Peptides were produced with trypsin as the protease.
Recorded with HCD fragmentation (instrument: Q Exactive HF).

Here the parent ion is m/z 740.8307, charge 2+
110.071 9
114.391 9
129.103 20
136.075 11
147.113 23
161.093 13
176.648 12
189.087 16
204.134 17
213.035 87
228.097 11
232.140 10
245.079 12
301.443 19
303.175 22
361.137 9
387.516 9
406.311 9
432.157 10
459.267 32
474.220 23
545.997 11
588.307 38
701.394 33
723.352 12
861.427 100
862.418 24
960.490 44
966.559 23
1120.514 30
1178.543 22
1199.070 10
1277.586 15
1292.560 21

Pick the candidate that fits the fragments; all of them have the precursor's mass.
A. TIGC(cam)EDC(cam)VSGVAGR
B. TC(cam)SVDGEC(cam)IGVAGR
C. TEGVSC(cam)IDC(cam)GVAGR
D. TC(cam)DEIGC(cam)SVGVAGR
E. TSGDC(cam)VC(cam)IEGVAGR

E; TSGDC(cam)VC(cam)IEGVAGR.

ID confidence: almost certain, 99%
Fragment annotation: y8 861.427, y9 960.490, y6 588.307, y7 701.394, y5 459.267, y10 1120.514, y3 303.175, y12 1292.560, b2 189.087, a2 161.093, b3-H2O 228.097, y2 232.140, int. GDC(cam)V 432.157, b4 361.137